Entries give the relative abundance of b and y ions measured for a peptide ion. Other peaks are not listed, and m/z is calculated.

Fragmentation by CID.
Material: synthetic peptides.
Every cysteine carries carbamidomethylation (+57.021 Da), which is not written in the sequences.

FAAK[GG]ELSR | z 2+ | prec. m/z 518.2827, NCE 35
175.119 <1600> "y1"
219.113 <2400> "b2"
252.642 <200> "y4++"
262.151 <2700> "y2"
290.150 <2500> "b3"
373.711 <1200> "y5++"
375.235 <2200> "y3"
387.711 <200> "b6++"
409.230 <10000> "y6++"
431.227 <200> "b7++"
444.749 <6001> "y7++"
504.278 <5698> "y4"
532.288 <1600> "b4"
661.330 <1100> "b5"
746.416 <3301> "y5"
774.414 <2000> "b6"
817.453 <5298> "y6"
861.446 <1200> "b7"
888.490 <900> "y7"

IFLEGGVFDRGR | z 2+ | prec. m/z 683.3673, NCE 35
232.140 <3196> "y2"
261.160 <2991> "b2"
374.244 <928> "b3"
375.206 <412> "y6++"
388.242 <10000> "y3"
403.717 <619> "y7++"
432.228 <9897> "y8++"
496.749 <1237> "y9++"
503.268 <1134> "y4"
553.291 <2578> "y10++"
560.308 <825> "b5"
567.801 <206> "b10++"
596.311 <206> "b11++"
617.329 <1237> "b6"
626.825 <1649> "y11++"
650.337 <1649> "y5"
716.398 <1753> "b7"
749.405 <309> "y6"
806.427 <515> "y7"
863.448 <2166> "y8"
978.493 <3506> "b9"
992.491 <619> "y9"
1105.575 <619> "y10"
1134.594 <825> "b10"
1191.616 <1134> "b11"

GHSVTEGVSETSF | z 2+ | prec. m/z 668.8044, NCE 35
253.118 <1200> "y2"
282.120 <200> "b3"
354.166 <1100> "y3"
381.188 <200> "b4"
482.236 <500> "b5"
483.209 <600> "y4"
492.225 <200> "b10++"
542.749 <1300> "b11++"
570.241 <4800> "y5"
586.265 <2100> "b12++"
611.278 <1600> "b6"
640.294 <500> "y12++"
726.330 <1000> "y7"
767.368 <10000> "b8"
854.400 <1400> "b9"
855.373 <1300> "y8"
956.421 <800> "y9"
983.443 <2600> "b10"
1055.489 <200> "y10"
1084.491 <2900> "b11"
1171.523 <700> "b12"

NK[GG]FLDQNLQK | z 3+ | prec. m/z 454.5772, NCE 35
147.113 <2300> "y1"
194.631 <100> "y3++"
251.653 <200> "y4++"
252.632 <800> "b3++"
275.171 <600> "y2"
309.174 <1000> "b4++"
315.682 <1000> "y5++"
357.188 <4299> "b2"
366.687 <1600> "b5++"
373.196 <2100> "y6++"
388.255 <1400> "y3"
429.738 <1700> "y7++"
430.717 <1600> "b6++"
487.738 <1200> "b7++"
502.298 <2600> "y4"
503.272 <10000> "y8++"
504.257 <1700> "b3"
544.280 <2000> "b8++"
608.309 <6602> "b9++"
617.341 <1600> "b4"
624.341 <1899> "y9++"
630.357 <2000> "y5"
732.367 <800> "b5"
745.384 <1801> "y6"
858.468 <300> "y7"
860.426 <400> "b6"
974.469 <100> "b7"

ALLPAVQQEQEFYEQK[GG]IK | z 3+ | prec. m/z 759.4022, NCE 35
298.213 <5000> "b3"
461.753 <500> "y6++"
502.335 <500> "y3"
535.287 <500> "y7++"
565.371 <1000> "b6"
630.393 <1000> "y4"
792.389 <1000> "y11++"
856.418 <3001> "y12++"
905.952 <1500> "y13++"
922.499 <1000> "y6"
941.471 <2001> "y14++"
1046.539 <10000> "y16++"

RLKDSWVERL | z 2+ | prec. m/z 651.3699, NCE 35
270.192 <213> "b2"
288.203 <1064> "y2"
398.287 <1064> "b3"
513.314 <10000> "b4"
573.319 <638> "y9++"
585.823 <6807> "b9++"
702.393 <425> "y5"
786.426 <213> "b6"
789.425 <10000> "y6"
885.494 <425> "b7"
904.452 <1064> "y7"
1014.537 <1489> "b8"
1032.547 <638> "y8"
1145.631 <425> "y9"